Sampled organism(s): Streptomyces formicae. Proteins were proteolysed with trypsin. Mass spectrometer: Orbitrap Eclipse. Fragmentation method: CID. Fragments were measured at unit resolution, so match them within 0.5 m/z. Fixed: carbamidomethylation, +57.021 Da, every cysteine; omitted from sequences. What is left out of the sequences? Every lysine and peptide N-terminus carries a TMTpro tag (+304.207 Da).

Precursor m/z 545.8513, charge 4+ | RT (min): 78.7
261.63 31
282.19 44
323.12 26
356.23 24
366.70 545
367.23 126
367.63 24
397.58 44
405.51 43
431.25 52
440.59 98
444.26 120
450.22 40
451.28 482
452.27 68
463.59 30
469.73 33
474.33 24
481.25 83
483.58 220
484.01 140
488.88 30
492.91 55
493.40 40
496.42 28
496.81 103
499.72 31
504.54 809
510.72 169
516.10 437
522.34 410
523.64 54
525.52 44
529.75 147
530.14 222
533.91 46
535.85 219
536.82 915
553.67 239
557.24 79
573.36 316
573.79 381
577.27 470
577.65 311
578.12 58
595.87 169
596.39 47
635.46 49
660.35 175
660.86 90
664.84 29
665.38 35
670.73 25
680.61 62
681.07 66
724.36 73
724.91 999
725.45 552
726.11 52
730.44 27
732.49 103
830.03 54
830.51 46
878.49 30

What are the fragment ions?
y1 +K 451.28
y2 +A 522.34
y3 +L 635.46
y4 +P 732.49
y4 2+ 366.70
b4 2+ 510.72
b6 2+ +GL 595.87
b7 2+ +E 660.35
b8 2+ +E 724.91
b10 2+ +PL 830.03
y1 M+1 452.27

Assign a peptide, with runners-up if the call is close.
KLGLGLEEPLAK
Conf.: confident, 99%

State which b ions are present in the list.
b4, b6, b7, b8 and b10.

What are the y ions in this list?
y1, y2, y3 and y4.

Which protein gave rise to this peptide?
glycerophosphodiester phosphodiesterase (KY5_1352c, A0A291Q3N0), residues 211 to 222.

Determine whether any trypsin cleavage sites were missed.
1 (after K1).